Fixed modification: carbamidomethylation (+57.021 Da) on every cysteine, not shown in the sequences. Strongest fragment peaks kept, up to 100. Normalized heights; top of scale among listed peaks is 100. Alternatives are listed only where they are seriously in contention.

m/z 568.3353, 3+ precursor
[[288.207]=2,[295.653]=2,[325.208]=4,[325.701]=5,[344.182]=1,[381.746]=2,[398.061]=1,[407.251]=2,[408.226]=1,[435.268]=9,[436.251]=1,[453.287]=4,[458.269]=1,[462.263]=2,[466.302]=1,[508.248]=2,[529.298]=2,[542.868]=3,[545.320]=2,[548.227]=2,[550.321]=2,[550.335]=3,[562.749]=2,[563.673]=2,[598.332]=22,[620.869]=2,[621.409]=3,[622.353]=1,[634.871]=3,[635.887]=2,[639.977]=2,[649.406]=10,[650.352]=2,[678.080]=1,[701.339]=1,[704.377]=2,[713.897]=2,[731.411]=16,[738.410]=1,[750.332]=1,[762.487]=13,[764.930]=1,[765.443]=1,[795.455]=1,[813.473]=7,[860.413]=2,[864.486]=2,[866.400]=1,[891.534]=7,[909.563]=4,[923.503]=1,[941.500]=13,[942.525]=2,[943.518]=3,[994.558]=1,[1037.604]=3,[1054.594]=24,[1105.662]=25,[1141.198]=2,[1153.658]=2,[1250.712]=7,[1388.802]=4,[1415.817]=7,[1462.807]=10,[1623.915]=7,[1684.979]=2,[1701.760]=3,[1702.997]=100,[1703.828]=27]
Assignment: IKPNPVLEK[+86.0368]YFLR
Chance of being right: 0.90
PTMs: hydroxyisobutyrylation on K9
Molecular formula: C82H131N19O20
Calculated mass: 1701.9818 Da
Share of listed intensity explained: 70%
Cleavages seen: 11 of 12
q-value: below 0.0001
Taxon: Mus musculus
Measured neutral mass: 1701.984 Da
Peak labels:
288.207 → y2
325.208 → b6++
344.182 → internal EK[+86.0368]
381.746 → b7++
408.226 → internal PNPV
435.268 → y3
436.251 → b4-NH3
453.287 → b4
550.335 → b5
598.332 → y4
621.409 → a6
634.871 → b10++
649.406 → b6
650.352 → internal PNPVLE
731.411 → y11++
762.487 → b7
764.930 → b12++
795.455 → y12++
891.534 → b8
923.503 → y6-H2O
941.500 → y6
1054.594 → y7
1105.662 → b9
1153.658 → y8
1250.712 → y9
1415.817 → b11
1702.997 → prec

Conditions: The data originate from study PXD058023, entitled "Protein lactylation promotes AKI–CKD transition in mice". The sample under study is from Mus musculus. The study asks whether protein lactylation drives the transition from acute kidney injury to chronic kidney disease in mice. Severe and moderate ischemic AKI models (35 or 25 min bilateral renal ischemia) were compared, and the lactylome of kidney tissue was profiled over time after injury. The sample: material: kidney. Proteins were proteolysed with trypsin. The mass spectrometer used for acquisition was timsTOF Pro. Peaks come from MaxQuant's processed lists, in which most multiply charged fragments are given as 1+.